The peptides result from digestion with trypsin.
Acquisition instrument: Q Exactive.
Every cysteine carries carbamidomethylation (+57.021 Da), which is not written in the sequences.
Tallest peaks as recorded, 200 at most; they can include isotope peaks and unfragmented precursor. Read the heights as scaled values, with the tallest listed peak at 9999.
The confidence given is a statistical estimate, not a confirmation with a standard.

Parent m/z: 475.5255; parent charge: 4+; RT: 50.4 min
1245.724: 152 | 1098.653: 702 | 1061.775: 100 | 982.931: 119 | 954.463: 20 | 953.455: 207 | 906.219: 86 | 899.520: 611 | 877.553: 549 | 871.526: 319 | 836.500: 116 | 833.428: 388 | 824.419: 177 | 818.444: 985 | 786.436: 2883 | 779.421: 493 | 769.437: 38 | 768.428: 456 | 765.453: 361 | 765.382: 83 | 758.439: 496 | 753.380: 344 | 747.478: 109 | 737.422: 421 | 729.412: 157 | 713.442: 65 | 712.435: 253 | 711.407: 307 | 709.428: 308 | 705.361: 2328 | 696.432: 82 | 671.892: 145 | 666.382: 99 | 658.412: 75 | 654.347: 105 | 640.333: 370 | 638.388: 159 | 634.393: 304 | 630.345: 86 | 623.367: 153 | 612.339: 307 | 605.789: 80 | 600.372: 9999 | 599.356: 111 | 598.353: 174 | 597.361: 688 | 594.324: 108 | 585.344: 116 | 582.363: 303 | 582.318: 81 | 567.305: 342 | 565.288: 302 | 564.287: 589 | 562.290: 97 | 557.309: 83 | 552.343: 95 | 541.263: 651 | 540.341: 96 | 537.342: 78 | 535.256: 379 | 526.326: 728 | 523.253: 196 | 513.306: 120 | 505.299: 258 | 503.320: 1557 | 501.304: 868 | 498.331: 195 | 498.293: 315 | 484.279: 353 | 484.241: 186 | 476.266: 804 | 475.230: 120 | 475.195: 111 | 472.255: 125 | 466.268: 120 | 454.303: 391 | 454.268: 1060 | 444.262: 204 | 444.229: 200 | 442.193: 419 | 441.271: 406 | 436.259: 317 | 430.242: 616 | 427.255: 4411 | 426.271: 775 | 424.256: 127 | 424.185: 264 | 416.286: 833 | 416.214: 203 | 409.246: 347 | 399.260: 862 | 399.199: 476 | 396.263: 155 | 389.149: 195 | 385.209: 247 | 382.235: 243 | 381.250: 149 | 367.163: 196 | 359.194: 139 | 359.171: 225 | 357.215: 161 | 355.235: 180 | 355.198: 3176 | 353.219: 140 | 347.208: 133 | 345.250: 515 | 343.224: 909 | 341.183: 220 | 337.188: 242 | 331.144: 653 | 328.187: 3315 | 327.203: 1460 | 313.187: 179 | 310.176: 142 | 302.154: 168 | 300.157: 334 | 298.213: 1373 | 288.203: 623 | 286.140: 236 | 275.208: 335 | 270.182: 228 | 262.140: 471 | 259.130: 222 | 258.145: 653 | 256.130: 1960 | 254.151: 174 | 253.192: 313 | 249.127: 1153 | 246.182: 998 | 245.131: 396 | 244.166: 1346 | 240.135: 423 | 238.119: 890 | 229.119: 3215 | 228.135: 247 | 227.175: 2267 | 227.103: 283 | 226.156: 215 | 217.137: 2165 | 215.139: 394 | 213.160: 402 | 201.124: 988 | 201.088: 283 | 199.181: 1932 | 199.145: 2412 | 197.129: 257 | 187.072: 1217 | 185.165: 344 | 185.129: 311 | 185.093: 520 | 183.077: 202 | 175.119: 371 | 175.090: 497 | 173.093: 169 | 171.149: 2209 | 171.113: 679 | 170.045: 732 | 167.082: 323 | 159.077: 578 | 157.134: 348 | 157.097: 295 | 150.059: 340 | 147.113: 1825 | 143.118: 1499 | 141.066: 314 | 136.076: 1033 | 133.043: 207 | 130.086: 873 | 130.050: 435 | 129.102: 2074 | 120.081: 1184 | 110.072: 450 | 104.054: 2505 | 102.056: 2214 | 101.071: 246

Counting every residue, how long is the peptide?
17 residues long.

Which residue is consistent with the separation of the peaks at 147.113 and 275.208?
Gap: 128.095 | Match: lysine (K) | Residue mass: 128.095

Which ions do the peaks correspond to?
y1 (147.113) | y2 (275.208) | y4 (501.304) | y5 (630.345) | y6 (758.439) | y7 (871.526) | y10 (1098.653) | y11 (1245.724) | y11^2 (623.367) | y12^2 (671.892) | b2 (227.175) | b3 (298.213) | b4 (426.271) | b5 (557.309) | y1-H2O (129.102) | y1-NH3 (130.086) | y4-NH3 (484.279) | y5-H2O (612.339) | b4-NH3 (409.246) | a2 (199.181) | int(GGI) (228.135) | int(IAQ) (313.187) | int(AQM) (331.144) | int(KEP-H2O) (337.188) | int(KEP) (355.198) | int(PFGG) (359.171) | int(IAQM) (444.229) | int(PFGGI) (472.255) | int(KEPE) (484.241) | int(PFGGII) (585.344) | imm(Q) (101.071) | imm(E) (102.056) | imm(M) (104.054) | imm(F) (120.081)

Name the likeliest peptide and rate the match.
LIAQMPFGGIIKEPEKK
ID confidence: 99%
Other candidates: n/a
Probably mixed in: VVVEVIGEPSAVVK/3 at m/z 475.62, with b2 (199.145) | y2 (246.182) | y3 (345.250) | y4 (416.286) | b4 (427.255) | y5 (503.320) | b5 (526.326) | y6 (600.372) | b7 (696.432) | y7 (729.412) | y8 (786.436) | y9 (899.520)